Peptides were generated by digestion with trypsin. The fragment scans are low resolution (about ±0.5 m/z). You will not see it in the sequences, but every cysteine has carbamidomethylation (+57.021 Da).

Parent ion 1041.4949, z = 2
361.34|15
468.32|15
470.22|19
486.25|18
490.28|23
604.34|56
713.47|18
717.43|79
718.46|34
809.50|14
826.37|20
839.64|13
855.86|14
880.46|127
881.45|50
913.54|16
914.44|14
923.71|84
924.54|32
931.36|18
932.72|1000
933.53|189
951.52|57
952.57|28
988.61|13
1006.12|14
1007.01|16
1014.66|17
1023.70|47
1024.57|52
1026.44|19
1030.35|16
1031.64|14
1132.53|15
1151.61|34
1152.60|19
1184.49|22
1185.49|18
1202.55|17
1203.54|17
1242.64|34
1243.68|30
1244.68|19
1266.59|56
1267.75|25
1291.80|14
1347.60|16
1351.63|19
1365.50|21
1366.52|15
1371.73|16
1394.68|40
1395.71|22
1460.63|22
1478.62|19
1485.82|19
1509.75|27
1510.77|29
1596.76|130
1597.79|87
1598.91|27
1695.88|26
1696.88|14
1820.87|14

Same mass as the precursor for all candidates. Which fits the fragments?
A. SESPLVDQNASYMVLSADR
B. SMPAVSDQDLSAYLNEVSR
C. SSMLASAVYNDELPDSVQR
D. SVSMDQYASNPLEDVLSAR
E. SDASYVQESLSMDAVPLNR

The answer is SMPAVSDQDLSAYLNEVSR, option B. Matched b and y ions stand at 3 for A, 19 for B, 5 for C, 2 for D and 3 for E.

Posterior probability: 99%
Annotation: {"490.28": "y4", "604.34": "y5", "717.43": "y6", "718.46": "y6 isotope", "880.46": "y7", "881.45": "y7 isotope", "923.71": "y17-H2O++", "931.36": "b9", "932.72": "y17++", "951.52": "y8", "952.57": "y8 isotope", "1151.61": "y10", "1152.60": "y10 isotope", "1184.49": "b12-H2O", "1202.55": "b12", "1266.59": "y11", "1267.75": "y11 isotope", "1365.50": "b13", "1366.52": "b13 isotope", "1394.68": "y12", "1395.71": "y12 isotope", "1460.63": "b14-H2O", "1509.75": "y13", "1510.77": "y13 isotope", "1596.76": "y14", "1597.79": "y14 isotope", "1695.88": "y15", "1696.88": "y15 isotope", "1820.87": "b17"}